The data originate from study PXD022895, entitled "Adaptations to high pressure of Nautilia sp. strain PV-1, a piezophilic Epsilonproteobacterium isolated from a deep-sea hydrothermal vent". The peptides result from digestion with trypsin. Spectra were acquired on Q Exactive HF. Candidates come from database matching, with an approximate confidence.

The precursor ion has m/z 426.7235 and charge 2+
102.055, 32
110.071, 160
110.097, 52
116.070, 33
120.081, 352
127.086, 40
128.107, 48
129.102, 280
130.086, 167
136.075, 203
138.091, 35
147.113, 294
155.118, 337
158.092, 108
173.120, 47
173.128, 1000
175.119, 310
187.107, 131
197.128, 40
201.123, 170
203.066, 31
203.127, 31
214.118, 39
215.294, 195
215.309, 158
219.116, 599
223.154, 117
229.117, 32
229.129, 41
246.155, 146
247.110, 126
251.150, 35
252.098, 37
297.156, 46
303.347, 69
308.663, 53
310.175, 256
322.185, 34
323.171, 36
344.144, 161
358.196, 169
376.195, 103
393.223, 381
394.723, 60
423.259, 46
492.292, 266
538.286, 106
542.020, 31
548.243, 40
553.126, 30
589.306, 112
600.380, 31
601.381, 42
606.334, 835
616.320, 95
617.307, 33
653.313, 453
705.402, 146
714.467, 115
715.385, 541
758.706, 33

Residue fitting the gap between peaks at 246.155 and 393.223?
For a gap of 147.068, the match is phenylalanine (F), with residue mass 147.068.

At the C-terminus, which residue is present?
Arginine [R].

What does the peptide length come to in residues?
The peptide is 7 residues long.

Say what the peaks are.
175.119 y1 +R; 246.155 y2 +A; 393.223 y3 +F; 492.292 y4 +V; 606.334 y5 +N; 705.402 y6 +V; 247.110 b2 +M[+15.9949]V; 158.092 y1-NH3; 229.129 y2-NH3; 376.195 y3-NH3; 589.306 y5-NH3; 297.156 b3-CH4SO; 219.116 a2; 394.723 p-CH4SO++; 120.081 immonium F

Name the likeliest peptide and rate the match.
M[+15.9949]VNVFAR (confidence 99%)

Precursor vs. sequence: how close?
The calculated m/z comes out at 426.7235, for an error of +0.1 ppm.